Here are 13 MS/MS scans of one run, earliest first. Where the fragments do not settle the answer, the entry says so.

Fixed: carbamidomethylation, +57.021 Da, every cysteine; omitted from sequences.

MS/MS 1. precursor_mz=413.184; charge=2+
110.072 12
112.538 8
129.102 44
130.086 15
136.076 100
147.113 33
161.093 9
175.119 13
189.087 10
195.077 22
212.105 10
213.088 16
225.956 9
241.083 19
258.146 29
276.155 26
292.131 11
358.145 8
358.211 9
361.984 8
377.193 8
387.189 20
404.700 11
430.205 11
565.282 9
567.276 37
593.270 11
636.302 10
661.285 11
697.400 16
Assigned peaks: nothing assigned
ID: unassigned

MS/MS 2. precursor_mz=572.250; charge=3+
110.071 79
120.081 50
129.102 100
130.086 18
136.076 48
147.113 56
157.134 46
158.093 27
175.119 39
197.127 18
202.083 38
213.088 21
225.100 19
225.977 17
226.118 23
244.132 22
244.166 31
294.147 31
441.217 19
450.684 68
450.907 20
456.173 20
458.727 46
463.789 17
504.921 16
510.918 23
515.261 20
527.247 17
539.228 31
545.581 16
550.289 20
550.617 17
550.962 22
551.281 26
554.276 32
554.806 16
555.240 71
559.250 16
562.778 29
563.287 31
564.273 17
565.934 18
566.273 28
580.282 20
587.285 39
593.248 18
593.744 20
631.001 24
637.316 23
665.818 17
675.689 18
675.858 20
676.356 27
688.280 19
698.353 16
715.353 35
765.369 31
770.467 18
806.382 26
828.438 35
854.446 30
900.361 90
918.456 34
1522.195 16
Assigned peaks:
175.119	y1 +R
559.250	y4 +SHC
688.280	y5 +E
900.361	y7 +PD
450.684	y7^2+
593.248	y10^2+ +GPM
539.228	y14^3+
197.127	b2 +VP
587.285	b6
158.093	y1-NH3
110.071	Imm-H
ID: VPSM[Oxidation]VGPMPDESHCR - 85%
Modifications: oxidation on M4
Monoisotopic mass: 1713.7273 Da

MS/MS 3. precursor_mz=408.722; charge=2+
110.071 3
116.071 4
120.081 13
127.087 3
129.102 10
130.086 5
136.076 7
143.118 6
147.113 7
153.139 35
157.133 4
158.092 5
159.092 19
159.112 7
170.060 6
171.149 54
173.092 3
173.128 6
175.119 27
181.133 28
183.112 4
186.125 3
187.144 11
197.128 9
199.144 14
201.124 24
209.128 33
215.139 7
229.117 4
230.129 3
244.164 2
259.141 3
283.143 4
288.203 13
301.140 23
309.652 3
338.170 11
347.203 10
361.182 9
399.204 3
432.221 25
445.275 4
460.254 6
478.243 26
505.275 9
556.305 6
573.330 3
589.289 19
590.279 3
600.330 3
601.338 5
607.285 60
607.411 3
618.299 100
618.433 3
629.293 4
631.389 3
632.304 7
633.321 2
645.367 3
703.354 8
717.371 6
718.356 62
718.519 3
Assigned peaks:
175.119	y1 +R
361.182	y3 +AD
432.221	y4 +A
618.299	y5 +W
309.652	y5^2+
717.371	y6 +V
199.144	b2 +VV
158.092	y1-NH3
301.140	y5-NH3^2+
181.133	b2-H2O
171.149	a2
159.092	Imm-W
ID: VVWAADR - 75%

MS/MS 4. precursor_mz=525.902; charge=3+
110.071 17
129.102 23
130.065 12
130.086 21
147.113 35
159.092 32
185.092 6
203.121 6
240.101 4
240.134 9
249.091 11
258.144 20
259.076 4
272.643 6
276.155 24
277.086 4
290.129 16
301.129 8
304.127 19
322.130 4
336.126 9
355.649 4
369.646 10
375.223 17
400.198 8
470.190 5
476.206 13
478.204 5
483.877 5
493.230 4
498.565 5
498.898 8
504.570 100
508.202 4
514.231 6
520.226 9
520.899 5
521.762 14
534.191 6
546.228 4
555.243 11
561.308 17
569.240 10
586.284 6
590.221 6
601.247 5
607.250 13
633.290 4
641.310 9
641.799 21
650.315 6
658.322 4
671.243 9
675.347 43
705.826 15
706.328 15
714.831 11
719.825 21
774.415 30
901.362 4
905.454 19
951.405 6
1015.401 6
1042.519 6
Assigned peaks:
147.113	y1 +K
276.155	y2 +E
375.223	y3 +V
561.308	y4 +W
675.347	y5 +N
774.415	y6 +V
905.454	y7 +M
1042.519	y8 +H
521.762	y8^2+
586.284	y9^2+ +E
650.315	y10^2+ +Q
714.831	y11^2+ +E
277.086	b2 +M[Oxidation]E
534.191	b4 +QE
671.243	b5 +H
336.126	b5^2+
901.362	b7 +MV
1015.401	b8 +N
508.202	b8^2+
601.247	b9^2+ +W
129.102	y1-H2O
130.086	y1-NH3
258.144	y2-H2O
130.065	y2-NH3^2+
272.643	y4-NH3^2+
658.322	y5-NH3
641.310	y10-H2O^2+
641.799	y10-NH3^2+
705.826	y11-H2O^2+
706.328	y11-NH3^2+
259.076	b2-H2O
470.190	b4-CH4SO
607.250	b5-CH4SO
951.405	b8-CH4SO
249.091	a2
504.570	precursor-CH4SO^3+
520.226	precursor-NH3^3+
301.129	internal NW
400.198	internal VNW
110.071	Imm-H
159.092	Imm-W
ID: M[Oxidation]EQEHMVNWVEK - 99%
Modifications: oxidation on M1
Monoisotopic mass: 1574.6857 Da

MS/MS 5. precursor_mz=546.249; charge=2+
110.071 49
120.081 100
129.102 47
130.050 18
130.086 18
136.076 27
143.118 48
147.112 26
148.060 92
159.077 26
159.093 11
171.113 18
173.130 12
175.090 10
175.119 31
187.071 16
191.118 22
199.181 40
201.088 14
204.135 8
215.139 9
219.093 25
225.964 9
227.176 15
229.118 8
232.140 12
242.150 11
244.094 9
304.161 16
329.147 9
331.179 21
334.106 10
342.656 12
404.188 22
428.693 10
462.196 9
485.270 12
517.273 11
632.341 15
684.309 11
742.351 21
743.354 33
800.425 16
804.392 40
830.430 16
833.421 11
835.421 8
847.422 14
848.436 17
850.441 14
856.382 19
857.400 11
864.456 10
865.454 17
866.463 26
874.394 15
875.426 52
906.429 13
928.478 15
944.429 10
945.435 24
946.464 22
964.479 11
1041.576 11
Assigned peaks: nothing assigned
ID: none found

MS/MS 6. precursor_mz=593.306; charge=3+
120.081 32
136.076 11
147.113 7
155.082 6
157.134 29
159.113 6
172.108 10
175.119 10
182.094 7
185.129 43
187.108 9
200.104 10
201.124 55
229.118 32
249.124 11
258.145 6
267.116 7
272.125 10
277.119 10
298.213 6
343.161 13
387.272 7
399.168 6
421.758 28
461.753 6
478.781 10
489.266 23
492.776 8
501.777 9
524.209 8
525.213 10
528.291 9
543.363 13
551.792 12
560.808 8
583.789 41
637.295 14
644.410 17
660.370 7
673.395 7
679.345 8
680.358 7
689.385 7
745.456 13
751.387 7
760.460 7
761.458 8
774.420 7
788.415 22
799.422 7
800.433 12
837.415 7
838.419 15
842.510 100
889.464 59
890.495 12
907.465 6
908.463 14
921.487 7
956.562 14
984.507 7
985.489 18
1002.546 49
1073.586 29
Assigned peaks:
147.113	y1 +K
489.266	y5
689.385	y7 +SI
187.108	b2 +VS
159.113	a2
ID: VSPVCLASSSTSIPSGTK - 55%
Another precursor seems to contribute: QAFSLIDM[Oxidation]SR, 2+, precursor 592.29. Ions: y1 175.119, b2 200.104, y4 524.209, y5 637.295, b6 660.370, y7 837.415

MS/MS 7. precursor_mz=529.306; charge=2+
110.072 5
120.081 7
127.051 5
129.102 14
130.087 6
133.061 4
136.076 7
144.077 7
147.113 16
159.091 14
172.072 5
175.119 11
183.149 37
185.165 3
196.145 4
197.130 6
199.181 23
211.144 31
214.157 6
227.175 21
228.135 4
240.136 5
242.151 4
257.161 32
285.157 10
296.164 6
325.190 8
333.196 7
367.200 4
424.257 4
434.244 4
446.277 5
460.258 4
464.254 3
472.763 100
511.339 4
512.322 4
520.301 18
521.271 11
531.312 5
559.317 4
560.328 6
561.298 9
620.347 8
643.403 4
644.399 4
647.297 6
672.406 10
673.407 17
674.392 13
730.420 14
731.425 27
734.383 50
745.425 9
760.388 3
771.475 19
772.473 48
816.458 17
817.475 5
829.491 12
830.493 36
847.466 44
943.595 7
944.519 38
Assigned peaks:
147.113	y1 +K
434.244	y3 +TW
521.271	y4 +S
734.383	y6 +NV
847.466	y7 +L
944.519	y8 +P
472.763	y8^2+
211.144	b2 +IP
129.102	y1-H2O
130.087	y1-NH3
464.254	y8-NH3^2+
183.149	a2
520.301	precursor-H2O^2+
228.135	internal LN
424.257	internal PLNV
159.091	Imm-W
ID: IPLNVSTWK - 99%
Modifications: none
Monoisotopic mass: 1056.5968 Da

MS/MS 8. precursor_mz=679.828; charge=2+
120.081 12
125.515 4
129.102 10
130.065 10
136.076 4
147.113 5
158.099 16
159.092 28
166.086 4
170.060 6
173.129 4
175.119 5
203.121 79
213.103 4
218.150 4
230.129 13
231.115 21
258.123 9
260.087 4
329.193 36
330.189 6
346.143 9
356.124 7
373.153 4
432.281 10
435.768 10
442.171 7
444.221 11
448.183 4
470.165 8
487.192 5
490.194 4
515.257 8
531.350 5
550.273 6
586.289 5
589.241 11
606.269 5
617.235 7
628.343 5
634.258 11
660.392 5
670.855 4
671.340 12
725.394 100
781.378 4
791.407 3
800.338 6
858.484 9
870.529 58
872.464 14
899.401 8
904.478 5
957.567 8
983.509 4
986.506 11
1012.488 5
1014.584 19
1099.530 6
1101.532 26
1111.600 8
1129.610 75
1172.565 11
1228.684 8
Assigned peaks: nothing assigned
ID: unassigned

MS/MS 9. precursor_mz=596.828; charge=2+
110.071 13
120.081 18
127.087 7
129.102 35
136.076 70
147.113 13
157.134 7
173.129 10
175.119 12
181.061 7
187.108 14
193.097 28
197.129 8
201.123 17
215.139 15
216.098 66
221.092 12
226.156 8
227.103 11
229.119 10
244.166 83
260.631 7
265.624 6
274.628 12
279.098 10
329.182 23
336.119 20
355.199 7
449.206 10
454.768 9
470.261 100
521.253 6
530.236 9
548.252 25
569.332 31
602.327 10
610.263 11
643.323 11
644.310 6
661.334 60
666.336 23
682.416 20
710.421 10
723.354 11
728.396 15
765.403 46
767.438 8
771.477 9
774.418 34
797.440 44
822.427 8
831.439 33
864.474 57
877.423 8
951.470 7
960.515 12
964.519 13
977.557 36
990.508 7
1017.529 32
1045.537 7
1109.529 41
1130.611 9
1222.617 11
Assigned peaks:
175.119	y1 +R
666.336	y5
765.403	y6 +V
864.474	y7 +V
977.557	y8 +I
216.098	b2 +SQ
329.182	b3 +I
136.076	Imm-Y
ID: SQIVVAAWYR - 80%
Another precursor seems to contribute: KGM[Oxidation]NTLIGYDLVPEPK, 3+, precursor 597.65. Ions: y1 147.113, y2 244.166, y4 470.261, b5 548.252, y5 569.332, b6 661.334, y6 682.416, b7 774.418, y7 797.440, b8 831.439, y9 1017.529, b10 1109.529, y10 1130.611, b11 1222.617

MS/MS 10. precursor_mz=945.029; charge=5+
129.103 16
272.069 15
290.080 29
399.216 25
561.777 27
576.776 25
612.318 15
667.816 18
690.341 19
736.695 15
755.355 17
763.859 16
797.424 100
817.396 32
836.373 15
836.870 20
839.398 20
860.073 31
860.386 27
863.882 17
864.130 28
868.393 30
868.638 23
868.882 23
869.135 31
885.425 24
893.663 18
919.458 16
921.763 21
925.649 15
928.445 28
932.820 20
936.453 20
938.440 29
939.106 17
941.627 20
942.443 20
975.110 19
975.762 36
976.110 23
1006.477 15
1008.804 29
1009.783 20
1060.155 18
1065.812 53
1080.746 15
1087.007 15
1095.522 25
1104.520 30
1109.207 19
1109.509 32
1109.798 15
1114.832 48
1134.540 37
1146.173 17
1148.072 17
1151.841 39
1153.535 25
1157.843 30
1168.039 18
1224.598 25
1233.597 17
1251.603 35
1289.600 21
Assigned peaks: nothing assigned
ID: unassigned

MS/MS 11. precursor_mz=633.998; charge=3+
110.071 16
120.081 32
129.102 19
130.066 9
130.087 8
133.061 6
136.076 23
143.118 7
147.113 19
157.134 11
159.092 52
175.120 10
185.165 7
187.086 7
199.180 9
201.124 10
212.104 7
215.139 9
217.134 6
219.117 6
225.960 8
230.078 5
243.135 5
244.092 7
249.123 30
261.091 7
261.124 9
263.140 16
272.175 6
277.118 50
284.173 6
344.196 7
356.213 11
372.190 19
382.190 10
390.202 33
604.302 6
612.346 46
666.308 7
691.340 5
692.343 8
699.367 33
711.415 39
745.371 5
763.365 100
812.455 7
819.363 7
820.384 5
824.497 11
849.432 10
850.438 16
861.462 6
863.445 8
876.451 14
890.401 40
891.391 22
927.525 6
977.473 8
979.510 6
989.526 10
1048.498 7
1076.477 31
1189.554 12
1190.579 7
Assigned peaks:
147.113	y1 +K
284.173	y2 +H
612.346	y6
711.415	y7 +V
356.213	y7^2+
824.497	y8 +I
819.363	b7
890.401	b8 +A
1076.477	b9 +W
1189.554	b10 +I
129.102	y1-H2O
130.087	y1-NH3
110.071	Imm-H
159.092	Imm-W
ID: [Gln->pyro-Glu]-QLQAHEEAWIVGSLAHK - 90%
Modifications: cyclisation to pyroglutamate on the N-terminus
Monoisotopic mass: 1898.9639 Da

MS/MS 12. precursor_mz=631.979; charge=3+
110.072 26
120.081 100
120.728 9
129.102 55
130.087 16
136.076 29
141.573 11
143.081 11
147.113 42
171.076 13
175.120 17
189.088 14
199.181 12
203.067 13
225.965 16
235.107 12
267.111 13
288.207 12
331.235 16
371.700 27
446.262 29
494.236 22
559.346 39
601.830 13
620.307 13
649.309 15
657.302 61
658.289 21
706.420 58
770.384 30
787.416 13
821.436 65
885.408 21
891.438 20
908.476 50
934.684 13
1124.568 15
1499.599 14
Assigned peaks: nothing assigned
ID: no peptide assigned

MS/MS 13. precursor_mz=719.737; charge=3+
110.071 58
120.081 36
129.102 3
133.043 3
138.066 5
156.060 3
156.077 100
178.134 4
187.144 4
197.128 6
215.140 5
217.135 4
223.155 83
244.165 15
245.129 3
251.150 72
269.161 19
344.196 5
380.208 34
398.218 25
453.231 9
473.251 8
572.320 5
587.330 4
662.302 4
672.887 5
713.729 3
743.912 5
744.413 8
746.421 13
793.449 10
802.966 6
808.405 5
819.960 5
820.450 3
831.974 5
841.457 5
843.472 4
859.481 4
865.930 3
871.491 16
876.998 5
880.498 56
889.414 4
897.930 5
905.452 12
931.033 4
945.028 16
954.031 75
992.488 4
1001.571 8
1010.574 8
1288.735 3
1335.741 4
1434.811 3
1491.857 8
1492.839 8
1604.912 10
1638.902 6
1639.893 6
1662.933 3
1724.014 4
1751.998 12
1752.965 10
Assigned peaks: nothing assigned
ID: no peptide assigned

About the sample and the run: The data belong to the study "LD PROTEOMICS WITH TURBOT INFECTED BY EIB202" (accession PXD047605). organism=Scophthalmus maximus. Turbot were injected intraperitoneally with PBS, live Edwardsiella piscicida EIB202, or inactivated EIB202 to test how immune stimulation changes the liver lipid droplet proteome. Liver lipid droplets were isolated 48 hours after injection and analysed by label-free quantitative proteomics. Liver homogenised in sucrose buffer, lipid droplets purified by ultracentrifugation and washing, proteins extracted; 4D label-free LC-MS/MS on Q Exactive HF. Recorded for this sample: material: liver lipid droplets; time: 48 hours post-injection; treatment: PBS injection (control). The enzyme used for digestion was trypsin. Fragmentation was carried out by HCD, with Q Exactive HF as the instrument.